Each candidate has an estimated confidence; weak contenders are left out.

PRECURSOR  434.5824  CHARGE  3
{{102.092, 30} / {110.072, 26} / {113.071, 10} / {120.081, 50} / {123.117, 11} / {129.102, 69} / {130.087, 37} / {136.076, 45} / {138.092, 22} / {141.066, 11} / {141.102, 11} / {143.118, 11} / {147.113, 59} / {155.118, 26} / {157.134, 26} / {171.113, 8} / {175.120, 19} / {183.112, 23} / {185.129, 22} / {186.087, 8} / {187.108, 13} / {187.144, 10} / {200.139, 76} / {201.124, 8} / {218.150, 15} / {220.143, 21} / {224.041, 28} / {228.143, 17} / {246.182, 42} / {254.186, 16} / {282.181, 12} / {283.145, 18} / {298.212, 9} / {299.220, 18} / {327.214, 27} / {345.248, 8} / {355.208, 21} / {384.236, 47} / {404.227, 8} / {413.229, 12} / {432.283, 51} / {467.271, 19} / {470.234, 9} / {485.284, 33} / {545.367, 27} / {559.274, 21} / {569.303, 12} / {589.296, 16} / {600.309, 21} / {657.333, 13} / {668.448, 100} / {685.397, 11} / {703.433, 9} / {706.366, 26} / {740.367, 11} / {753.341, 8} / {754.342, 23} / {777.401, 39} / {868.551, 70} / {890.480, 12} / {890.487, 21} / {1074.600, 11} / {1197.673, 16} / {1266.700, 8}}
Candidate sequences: none found

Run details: The origin of the sample is Bacillus subtilis subsp. subtilis str. 168. Recorded for this sample: strain: 168. Proteolysis: trypsin. Spectrometer: Q Exactive.